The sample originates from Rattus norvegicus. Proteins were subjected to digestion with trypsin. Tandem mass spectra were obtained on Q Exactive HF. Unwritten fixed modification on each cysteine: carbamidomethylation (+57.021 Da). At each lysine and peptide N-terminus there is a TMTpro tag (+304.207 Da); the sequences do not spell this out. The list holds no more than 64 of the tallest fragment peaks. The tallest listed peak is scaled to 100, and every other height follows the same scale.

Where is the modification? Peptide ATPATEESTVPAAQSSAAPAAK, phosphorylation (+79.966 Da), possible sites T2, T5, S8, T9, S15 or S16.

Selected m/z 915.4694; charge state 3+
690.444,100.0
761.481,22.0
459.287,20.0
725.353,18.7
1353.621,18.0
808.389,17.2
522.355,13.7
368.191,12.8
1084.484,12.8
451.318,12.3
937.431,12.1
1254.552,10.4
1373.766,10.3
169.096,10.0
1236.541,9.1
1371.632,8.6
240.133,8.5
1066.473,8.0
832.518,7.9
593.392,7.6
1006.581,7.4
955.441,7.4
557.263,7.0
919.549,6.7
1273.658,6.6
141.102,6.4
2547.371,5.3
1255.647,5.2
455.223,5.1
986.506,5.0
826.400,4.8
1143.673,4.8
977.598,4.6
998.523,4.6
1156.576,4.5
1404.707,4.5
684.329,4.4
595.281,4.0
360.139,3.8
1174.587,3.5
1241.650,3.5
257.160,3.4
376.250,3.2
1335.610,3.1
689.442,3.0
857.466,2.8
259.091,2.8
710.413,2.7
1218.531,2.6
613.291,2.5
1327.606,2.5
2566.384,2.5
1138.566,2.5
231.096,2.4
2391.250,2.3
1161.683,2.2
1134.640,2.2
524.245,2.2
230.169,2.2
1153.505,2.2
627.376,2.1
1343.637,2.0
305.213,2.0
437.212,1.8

Modification site T2, peptide AT[+79.9663]PATEESTVPAAQSSAAPAAK. The signal assigned to b2 at 557.263 and b4 at 725.353 is compatible with T2 and not with T5. Checked against b4 at 725.353, b6 at 955.441 and b7 at 1084.484: T2 fits, no fit for S8. The assignment to T2 agrees with b4 at 725.353, b6 at 955.441 and b7 at 1084.484, while the assignment to T9 does not.

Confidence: 0.99
Assignments: y4 690.44, y5 761.48, b2-H3PO4 459.29, b4 725.35, b10-H2O 1353.62, b5-H2O 808.39, y2 522.36, int(PAAQ) 368.19, b7 1084.48, y1 451.32, b6-H2O 937.43, b9-H2O 1254.55, y12 1373.77, int(PA) 169.10, b10 1371.63, int(PAA) 240.13, b7-H2O 1066.47, y6 832.52, y3 593.39, y8 1006.58, b6 955.44, b2 557.26, y7 919.55, b10-H3PO4 1273.66, int(PA-CO) 141.10, int(PAAQS) 455.22, b7-H3PO4 986.51, b5 826.40, int(TEE) 360.14, b9-H3PO4 1174.59, b1 376.25, b6-H3PO4 857.47, int(EE) 259.09, int(TE) 231.10, y9 1134.64, b8-H2O 1153.51, b4-H3PO4 627.38, a10 1343.64, cleaved tag 305.21